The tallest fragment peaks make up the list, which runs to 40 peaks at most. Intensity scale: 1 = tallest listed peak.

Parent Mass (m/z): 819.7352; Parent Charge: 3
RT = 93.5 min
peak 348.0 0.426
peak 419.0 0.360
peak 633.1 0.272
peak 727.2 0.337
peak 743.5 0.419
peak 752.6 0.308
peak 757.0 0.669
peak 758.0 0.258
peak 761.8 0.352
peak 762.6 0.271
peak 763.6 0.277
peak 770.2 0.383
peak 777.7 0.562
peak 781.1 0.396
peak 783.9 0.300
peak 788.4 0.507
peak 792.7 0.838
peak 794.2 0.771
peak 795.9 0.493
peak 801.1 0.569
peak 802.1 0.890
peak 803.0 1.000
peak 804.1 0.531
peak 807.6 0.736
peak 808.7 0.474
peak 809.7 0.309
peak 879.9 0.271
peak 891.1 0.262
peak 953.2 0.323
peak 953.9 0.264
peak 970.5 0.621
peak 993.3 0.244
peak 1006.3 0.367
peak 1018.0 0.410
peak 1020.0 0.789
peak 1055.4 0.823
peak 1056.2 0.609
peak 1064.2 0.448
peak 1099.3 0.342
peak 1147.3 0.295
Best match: AVFQAYIEAAEIM[+15.9949]LEEDVASNK (very likely)
Chemical formula: C108H169N25O38S
Calculated monoisotopic mass: 2456.1781 Da
Precursor error: +2.3 ppm
Order taken from the database: A1-Q4, A5-A9, A10-M13, N21-K22
Annotation: 348.0 [y3 +SNK], 419.0 [y4 +A], 633.1 [y6 +DV], 891.1 [y8 +EE], 1006.3 [y18^2], 993.3 [b9], 727.2 [b13^2], 783.9 [b14^2 +L], 970.5 [b17^2 +EED], 1020.0 [b18^2 +V], 1055.4 [b19^2 +A], 1099.3 [b20^2 +S], 1147.3 [b21-H2O^2 or b21-NH3^2]

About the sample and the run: Proteins were proteolysed with trypsin. The fragmentation method was CID. Fragments were measured at unit resolution, so match them within 0.5 m/z.